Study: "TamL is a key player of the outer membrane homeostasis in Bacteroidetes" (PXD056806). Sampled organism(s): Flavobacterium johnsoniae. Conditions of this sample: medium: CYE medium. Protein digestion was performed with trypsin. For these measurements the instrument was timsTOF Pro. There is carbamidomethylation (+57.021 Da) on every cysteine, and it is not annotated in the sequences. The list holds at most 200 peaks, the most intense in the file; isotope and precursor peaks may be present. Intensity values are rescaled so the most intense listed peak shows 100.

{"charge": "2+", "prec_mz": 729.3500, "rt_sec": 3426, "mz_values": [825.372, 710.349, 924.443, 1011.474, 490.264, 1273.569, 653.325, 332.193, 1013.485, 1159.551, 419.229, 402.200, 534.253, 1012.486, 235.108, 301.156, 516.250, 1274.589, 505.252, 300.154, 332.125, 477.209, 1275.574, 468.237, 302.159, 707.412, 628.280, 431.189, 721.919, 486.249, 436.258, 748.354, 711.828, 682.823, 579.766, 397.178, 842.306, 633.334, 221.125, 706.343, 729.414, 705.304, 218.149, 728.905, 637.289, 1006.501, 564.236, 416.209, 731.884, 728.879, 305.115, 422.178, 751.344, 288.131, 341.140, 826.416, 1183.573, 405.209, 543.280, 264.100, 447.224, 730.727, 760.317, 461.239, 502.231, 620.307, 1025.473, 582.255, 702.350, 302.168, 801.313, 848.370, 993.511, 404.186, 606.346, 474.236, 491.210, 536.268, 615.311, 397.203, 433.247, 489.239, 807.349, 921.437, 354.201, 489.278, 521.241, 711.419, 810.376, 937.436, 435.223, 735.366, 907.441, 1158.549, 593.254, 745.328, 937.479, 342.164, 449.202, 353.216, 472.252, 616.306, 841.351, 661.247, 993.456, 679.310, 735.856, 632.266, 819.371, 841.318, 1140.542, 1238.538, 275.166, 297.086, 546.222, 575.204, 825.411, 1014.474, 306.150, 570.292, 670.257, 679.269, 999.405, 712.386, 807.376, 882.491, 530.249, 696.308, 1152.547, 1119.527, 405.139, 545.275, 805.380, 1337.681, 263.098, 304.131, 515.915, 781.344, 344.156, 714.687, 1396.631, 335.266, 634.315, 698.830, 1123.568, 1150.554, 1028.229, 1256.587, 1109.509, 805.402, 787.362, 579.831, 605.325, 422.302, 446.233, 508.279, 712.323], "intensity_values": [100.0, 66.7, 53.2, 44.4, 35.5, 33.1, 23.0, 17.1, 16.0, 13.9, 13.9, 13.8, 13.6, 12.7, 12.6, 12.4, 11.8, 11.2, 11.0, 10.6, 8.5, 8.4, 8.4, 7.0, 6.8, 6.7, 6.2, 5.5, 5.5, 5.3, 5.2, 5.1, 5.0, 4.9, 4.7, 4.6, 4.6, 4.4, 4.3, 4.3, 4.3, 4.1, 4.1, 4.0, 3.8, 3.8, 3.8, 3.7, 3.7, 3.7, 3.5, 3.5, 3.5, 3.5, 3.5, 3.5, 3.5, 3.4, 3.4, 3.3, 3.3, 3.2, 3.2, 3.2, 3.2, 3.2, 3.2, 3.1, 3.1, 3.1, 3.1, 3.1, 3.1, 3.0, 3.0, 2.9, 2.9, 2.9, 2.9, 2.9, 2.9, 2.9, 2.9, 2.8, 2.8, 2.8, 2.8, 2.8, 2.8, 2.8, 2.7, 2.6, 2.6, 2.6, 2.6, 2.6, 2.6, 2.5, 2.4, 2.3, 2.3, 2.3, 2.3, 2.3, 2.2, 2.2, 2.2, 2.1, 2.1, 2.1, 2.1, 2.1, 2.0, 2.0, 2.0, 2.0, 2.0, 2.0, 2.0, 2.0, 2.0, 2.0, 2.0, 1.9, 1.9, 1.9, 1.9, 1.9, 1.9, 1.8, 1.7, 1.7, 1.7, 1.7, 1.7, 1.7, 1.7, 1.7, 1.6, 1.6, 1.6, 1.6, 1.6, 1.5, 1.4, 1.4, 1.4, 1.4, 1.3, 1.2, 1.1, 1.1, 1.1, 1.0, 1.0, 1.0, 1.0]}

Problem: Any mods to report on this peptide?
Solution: None.

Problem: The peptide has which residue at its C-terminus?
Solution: The residue is lysine (K).

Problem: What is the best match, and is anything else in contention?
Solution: AIDFSVDGYGTGGAK (prob. 99%)

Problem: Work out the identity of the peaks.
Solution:
y2 218.15
y4 332.19
y5 433.25
y6 490.26
y7 653.33
y8 710.35
y9 825.37
y10 924.44
y11 1011.47
y12 1158.55
y12^2+ 579.77
y13 1273.57
y13^2+ 637.29
b3 300.15
b4 447.22
b5 534.25
b6 633.33
b7 748.35
b8 805.38
b10 1025.47
y5-17 416.21
y6-18 472.25
y9-18 807.38
y9-18^2+ 404.19
y11-18 993.46
y12-18 1140.54
y13-18^2+ 628.28
b5-18 516.25
b6-18 615.31
b8-18 787.36
a4 419.23
FS internal 235.11
DFSV internal 449.20
y11 iso1 1012.49
y11 iso2 1013.49

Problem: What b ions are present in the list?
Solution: b3, b4, b5, b6, b7, b8 and b10.

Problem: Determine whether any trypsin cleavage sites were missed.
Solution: None were missed.

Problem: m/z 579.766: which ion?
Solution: The annotation at m/z 579.766 is y12^2+, which stands for the last 12 residues (FSVDGYGTGGAK), charge 2+.

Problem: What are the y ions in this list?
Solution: y2, y4, y5, y6, y7, y8, y9, y10, y11, y12 and y13.